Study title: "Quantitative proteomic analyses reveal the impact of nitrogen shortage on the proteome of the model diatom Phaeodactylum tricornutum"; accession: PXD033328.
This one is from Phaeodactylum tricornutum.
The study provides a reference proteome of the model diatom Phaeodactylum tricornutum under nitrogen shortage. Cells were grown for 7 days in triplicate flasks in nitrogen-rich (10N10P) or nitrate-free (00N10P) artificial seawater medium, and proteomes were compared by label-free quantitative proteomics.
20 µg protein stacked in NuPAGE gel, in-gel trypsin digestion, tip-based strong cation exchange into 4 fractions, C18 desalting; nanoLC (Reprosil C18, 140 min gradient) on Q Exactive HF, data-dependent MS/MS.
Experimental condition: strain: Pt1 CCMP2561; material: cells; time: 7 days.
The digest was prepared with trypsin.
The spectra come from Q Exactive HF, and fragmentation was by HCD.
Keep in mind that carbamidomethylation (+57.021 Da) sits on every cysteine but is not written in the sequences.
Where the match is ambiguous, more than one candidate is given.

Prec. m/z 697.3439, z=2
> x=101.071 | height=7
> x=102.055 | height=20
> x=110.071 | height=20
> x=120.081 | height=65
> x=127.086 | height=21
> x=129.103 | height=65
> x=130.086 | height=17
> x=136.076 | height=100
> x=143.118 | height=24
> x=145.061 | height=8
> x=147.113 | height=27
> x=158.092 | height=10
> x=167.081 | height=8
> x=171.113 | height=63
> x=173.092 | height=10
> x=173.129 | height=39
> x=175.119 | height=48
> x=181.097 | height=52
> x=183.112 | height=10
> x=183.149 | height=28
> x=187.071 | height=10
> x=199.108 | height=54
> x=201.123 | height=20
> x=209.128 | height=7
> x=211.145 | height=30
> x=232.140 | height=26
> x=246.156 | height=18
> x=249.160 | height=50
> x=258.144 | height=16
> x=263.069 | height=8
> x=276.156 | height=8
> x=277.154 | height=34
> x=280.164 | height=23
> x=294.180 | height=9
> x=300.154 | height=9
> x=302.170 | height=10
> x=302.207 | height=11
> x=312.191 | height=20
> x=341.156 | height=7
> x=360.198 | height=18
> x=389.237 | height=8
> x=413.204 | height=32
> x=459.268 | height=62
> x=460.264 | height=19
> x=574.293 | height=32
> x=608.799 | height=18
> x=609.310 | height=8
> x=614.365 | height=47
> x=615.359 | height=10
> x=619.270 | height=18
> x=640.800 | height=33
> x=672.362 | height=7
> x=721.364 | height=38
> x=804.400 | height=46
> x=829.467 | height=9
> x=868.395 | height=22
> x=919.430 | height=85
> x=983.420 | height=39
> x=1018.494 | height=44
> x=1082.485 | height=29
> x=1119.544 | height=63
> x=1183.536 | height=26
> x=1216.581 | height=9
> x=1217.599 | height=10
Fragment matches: y1 +R 175.12, y2 +G 232.14, y3 +Q 360.20, y4 +V 459.27, y5 +D 574.29, y6 +F 721.36, y7 +M(ox) 868.40, y8 +D 983.42, y9 +V 1082.49, y10 +T 1183.54, y11²⁺ +P 640.80, b2 +IP 211.15, b3 +T 312.19, y1-NH3 158.09, y7-CH4SO 804.40, y8-CH4SO 919.43, y9-CH4SO 1018.49, y10-CH4SO 1119.54, y11-CH4SO²⁺ 608.80, b3-H2O 294.18, a2 183.15, PTVD internal 413.20, immonium Q 101.07, immonium F 120.08
Candidate peptides:
- IPTVDM(ox)FDVQGR | 0.99
Mods: oxidation on M6
Molecular formula: C60H96N16O20S
Precursor error: +1.8 ppm
Explained intensity: 48%
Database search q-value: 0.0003
From protein: EF-hand domain-containing protein (PTTT1_LOCUS53768, A0A8J9X9B1)
Protein's organism: Phaeodactylum tricornutum
Order not fixed by the main ion series: none